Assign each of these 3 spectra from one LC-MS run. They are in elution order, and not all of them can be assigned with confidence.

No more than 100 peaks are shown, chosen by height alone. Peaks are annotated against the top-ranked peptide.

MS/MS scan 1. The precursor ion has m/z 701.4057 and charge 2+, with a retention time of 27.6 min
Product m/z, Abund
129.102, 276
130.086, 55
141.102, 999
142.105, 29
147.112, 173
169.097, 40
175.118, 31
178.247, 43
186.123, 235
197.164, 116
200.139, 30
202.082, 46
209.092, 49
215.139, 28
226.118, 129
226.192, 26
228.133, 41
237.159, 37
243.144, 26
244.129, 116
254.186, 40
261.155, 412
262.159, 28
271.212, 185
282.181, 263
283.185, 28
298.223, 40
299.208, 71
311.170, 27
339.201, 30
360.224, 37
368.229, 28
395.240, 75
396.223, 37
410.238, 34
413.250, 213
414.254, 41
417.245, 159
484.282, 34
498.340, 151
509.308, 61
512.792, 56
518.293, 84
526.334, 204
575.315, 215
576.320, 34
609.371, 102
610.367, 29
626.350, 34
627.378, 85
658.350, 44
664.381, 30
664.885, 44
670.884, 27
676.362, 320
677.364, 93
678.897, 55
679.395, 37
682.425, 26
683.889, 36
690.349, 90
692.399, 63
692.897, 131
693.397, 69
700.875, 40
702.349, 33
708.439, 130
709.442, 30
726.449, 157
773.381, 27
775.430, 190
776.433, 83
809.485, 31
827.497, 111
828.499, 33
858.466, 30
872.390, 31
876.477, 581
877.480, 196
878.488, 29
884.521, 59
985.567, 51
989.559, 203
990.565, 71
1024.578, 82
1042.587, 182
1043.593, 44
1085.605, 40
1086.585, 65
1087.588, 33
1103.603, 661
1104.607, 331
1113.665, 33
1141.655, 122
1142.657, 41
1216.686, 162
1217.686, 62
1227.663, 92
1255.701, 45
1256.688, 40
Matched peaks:
m/z 129.102: y1-H2O
m/z 130.086: y1-NH3
m/z 147.112: y1
m/z 186.123: b1
m/z 200.139: int. IN-CO
m/z 215.139: int. IT
m/z 228.133: int. IN
m/z 243.144: y2-H2O
m/z 244.129: y2-NH3
m/z 261.155: y2
m/z 262.159: y2 isotope
m/z 271.212: a2
m/z 282.181: b2-NH3
m/z 283.185: b2-NH3 isotope
m/z 299.208: b2
m/z 360.224: y3
m/z 395.240: b3-H2O
m/z 396.223: b3-NH3
m/z 413.250: b3
m/z 414.254: b3 isotope
m/z 417.245: y4
m/z 484.282: b9-H2O++
m/z 498.340: a4
m/z 509.308: b4-NH3
m/z 512.792: b10-H2O++
m/z 518.293: y5
m/z 526.334: b4
m/z 575.315: y6
m/z 576.320: y6 isotope
m/z 609.371: b5-H2O
m/z 627.378: b5
m/z 658.350: y7-H2O
m/z 676.362: y7
m/z 677.364: y7 isotope
m/z 692.399: parent-H2O++
m/z 692.897: parent-NH3++
m/z 693.397: parent-NH3++ isotope
m/z 708.439: b6-H2O
m/z 709.442: b6-H2O isotope
m/z 726.449: b6
m/z 775.430: y8
m/z 776.433: y8 isotope
m/z 809.485: b7-H2O
m/z 827.497: b7
m/z 828.499: b7 isotope
m/z 858.466: y9-H2O
m/z 876.477: y9
m/z 877.480: y9 isotope
m/z 878.488: y9 2nd isotope
m/z 884.521: b8
m/z 985.567: b9
m/z 989.559: y10
m/z 990.565: y10 isotope
m/z 1024.578: b10-H2O
m/z 1042.587: b10
m/z 1043.593: b10 isotope
m/z 1086.585: y11-NH3
m/z 1087.588: y11-NH3 isotope
m/z 1103.603: y11
m/z 1104.607: y11 isotope
m/z 1113.665: a11
m/z 1141.655: b11
m/z 1142.657: b11 isotope
m/z 1216.686: y12
m/z 1217.686: y12 isotope
m/z 1255.701: b12
Peptide call: (+57.02)-KINITVTGTGVNK
Conf.: possible, 45%
Close rivals: K(+57.02)INITVTGTGVNK (possible, 40%)
These differ only in where the modification sits.

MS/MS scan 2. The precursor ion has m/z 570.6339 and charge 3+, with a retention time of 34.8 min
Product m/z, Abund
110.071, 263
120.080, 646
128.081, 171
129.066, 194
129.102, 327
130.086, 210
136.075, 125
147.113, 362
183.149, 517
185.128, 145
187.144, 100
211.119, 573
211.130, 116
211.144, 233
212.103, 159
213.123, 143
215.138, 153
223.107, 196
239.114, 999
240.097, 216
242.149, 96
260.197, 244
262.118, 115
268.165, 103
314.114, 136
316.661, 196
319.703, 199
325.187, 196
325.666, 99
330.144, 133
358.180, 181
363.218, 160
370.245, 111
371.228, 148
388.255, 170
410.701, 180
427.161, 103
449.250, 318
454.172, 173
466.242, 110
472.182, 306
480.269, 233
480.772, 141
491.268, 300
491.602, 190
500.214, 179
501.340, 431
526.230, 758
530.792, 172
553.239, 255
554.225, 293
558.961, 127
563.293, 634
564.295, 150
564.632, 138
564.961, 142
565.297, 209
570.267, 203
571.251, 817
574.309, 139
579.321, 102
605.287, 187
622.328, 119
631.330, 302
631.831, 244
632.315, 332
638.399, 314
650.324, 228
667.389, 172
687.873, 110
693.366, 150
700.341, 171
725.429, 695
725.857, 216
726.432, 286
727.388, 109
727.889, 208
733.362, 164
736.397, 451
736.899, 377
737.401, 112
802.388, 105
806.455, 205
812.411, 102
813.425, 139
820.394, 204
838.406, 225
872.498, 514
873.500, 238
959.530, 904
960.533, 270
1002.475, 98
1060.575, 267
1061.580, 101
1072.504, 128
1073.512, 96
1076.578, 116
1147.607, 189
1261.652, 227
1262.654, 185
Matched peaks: nothing assigned
Peptide call: not identified

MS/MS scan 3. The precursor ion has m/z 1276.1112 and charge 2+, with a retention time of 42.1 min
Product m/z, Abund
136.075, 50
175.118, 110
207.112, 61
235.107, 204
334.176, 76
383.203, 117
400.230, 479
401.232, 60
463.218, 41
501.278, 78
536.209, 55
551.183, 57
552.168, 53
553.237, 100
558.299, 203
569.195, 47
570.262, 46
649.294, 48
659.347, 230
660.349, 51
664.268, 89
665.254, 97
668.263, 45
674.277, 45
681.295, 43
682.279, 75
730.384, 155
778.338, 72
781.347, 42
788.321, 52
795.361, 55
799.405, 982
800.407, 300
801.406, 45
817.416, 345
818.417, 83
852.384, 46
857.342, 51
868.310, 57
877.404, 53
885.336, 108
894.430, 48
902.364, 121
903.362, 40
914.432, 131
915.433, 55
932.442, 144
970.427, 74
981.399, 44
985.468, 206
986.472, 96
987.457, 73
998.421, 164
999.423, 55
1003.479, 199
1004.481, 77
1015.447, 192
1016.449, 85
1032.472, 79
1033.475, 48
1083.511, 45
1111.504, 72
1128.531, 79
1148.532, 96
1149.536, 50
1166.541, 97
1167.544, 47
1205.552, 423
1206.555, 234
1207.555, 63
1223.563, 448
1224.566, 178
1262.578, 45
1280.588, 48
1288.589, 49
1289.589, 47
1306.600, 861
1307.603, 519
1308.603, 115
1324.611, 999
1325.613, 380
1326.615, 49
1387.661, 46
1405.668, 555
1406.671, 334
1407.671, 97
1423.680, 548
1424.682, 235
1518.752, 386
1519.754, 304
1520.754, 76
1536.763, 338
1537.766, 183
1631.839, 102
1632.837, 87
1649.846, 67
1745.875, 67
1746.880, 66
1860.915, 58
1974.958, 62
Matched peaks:
m/z 136.075: Y immonium
m/z 175.118: y1
m/z 207.112: a2
m/z 235.107: b2
m/z 334.176: b3
m/z 383.203: y3-NH3
m/z 400.230: y3
m/z 401.232: y3 isotope
m/z 463.218: b4
m/z 501.278: y4
m/z 558.299: y5
m/z 659.347: y6
m/z 660.349: y6 isotope
m/z 674.277: b6
m/z 730.384: y7
m/z 788.321: b7
m/z 799.405: y8-H2O
m/z 800.407: y8-H2O isotope
m/z 801.406: y8-H2O 2nd isotope
m/z 817.416: y8
m/z 818.417: y8 isotope
m/z 885.336: b8-NH3
m/z 902.364: b8
m/z 903.362: b8 isotope
m/z 914.432: y9-H2O
m/z 915.433: y9-H2O isotope
m/z 932.442: y9
m/z 985.468: y10-H2O
m/z 986.472: y10-H2O isotope
m/z 987.457: a9
m/z 998.421: b9-NH3
m/z 999.423: b9-NH3 isotope
m/z 1003.479: y10
m/z 1004.481: y10 isotope
m/z 1015.447: b9
m/z 1016.449: b9 isotope
m/z 1111.504: b10-NH3
m/z 1128.531: b10
m/z 1148.532: y11-H2O
m/z 1149.536: y11-H2O isotope
m/z 1166.541: y11
m/z 1167.544: y11 isotope
m/z 1205.552: y12-H2O
m/z 1206.555: y12-H2O isotope
m/z 1207.555: y12-H2O 2nd isotope
m/z 1223.563: y12
m/z 1224.566: y12 isotope
m/z 1306.600: y13-H2O
m/z 1307.603: y13-H2O isotope
m/z 1308.603: y13-H2O 2nd isotope
m/z 1324.611: y13
m/z 1325.613: y13 isotope
m/z 1326.615: y13 2nd isotope
m/z 1405.668: y14-H2O
m/z 1406.671: y14-H2O isotope
m/z 1407.671: y14-H2O 2nd isotope
m/z 1423.680: y14
m/z 1424.682: y14 isotope
m/z 1518.752: y15-H2O
m/z 1519.754: y15-H2O isotope
m/z 1520.754: y15-H2O 2nd isotope
m/z 1536.763: y15
m/z 1537.766: y15 isotope
m/z 1631.839: y16-H2O
m/z 1632.837: y16-H2O isotope
m/z 1649.846: y16
m/z 1745.875: y17-H2O
m/z 1746.880: y17-H2O isotope
m/z 1860.915: y18-NH3
m/z 1974.958: y19
Peptide call: YAVENN(-17.03)NNLLVTGYADSATGTPQR
Conf.: unlikely, 25%
Close rivals: YAVEN(-17.03)NNNLLVTGYADSATGTPQR (unlikely, 25%); YAVENNN(-17.03)NLLVTGYADSATGTPQR (unlikely, 20%); YAVENNNN(-17.03)LLVTGYADSATGTPQR (unlikely, 10%)
These differ only in where the modification sits.

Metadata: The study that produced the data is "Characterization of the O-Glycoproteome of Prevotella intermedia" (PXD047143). The sample comes from Prevotella intermedia ATCC 25611 = DSM 20706. Conditions of this sample: strain: ATCC 25611. Peptides were generated by digestion with trypsin. Acquisition was done on Orbitrap Fusion Lumos.